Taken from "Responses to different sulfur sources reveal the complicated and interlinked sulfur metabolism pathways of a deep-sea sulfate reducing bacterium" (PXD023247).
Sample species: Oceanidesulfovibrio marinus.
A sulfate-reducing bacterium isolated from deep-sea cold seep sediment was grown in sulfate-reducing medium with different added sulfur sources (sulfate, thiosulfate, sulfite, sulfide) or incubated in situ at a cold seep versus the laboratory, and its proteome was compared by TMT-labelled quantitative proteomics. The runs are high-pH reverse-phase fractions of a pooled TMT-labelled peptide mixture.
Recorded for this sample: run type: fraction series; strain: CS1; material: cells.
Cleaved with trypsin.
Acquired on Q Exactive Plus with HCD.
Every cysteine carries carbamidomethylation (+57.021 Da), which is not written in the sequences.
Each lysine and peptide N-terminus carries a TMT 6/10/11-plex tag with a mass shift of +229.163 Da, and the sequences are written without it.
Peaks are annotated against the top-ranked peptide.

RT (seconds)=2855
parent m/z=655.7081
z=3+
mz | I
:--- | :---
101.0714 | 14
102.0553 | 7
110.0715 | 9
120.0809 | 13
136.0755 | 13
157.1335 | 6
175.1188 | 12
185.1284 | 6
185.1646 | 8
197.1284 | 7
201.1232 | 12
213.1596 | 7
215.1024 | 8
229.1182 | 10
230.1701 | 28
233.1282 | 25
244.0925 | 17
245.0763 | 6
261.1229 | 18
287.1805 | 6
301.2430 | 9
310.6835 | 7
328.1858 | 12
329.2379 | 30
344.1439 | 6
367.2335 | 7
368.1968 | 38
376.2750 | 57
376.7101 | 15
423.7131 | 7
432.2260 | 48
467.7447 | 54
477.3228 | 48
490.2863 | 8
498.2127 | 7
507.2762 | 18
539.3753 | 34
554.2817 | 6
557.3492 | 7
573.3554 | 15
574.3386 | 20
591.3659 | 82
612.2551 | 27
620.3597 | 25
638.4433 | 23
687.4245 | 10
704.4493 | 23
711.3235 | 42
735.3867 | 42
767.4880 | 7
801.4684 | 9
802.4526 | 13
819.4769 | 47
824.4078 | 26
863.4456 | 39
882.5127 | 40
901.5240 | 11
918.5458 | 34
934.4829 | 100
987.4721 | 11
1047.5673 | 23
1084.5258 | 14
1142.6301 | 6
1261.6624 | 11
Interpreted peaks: 376.2750 [y1 +K]; 477.3228 [y2 +T]; 591.3659 [y3 +N]; 704.4493 [y4 +L]; 819.4769 [y5 +D]; 918.5458 [y6 +V]; 507.2762 [b2 +YN]; 620.3597 [b3 +L]; 735.3867 [b4 +D]; 863.4456 [b5 +Q]; 934.4829 [b6 +A]; 1047.5673 [b7 +I]; 1261.6624 [b9 +VD]; 573.3554 [y3-H2O]; 574.3386 [y3-NH3]; 287.1805 [y3-H2O^2]; 687.4245 [y4-NH3]; 801.4684 [y5-H2O]; 802.4526 [y5-NH3]; 901.5240 [y6-NH3]; 157.1335 [int(AI-CO)]; 185.1284 [int(AI)]; 185.1646 [int(IV-CO)]; 201.1232 [int(LD-CO)]; 213.1596 [int(IV)]; 215.1024 [int(VD)]; 229.1182 [int(LD)]; 244.0925 [int(DQ)]; 328.1858 [int(IVD)]; 101.0714 [imm(Q)]; 136.0755 [imm(Y)]; 230.1701 [tag ion]
Candidate: YNLDQAIVDLNTK
Estimated probability: 99%
Alternative assignments: none
Chemical formula: C82[13C]8H147N19[15N]2O27
Error: +2.1 ppm
Bonds covered: 11 of 12
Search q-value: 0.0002
Order not fixed by the main ion series: Y1-N2
Looks chimeric with: VPLVEDPYIVNYCR/3 at m/z 656.02, with 175.1188 [y1]; 498.2127 [y3]; 539.3753 [b3]; 612.2551 [y4]; 638.4433 [b4]; 711.3235 [y5]; 767.4880 [b5]; 824.4078 [y6]; 882.5127 [b6]; 987.4721 [y7]; 1084.5258 [y8]; 1142.6301 [b8]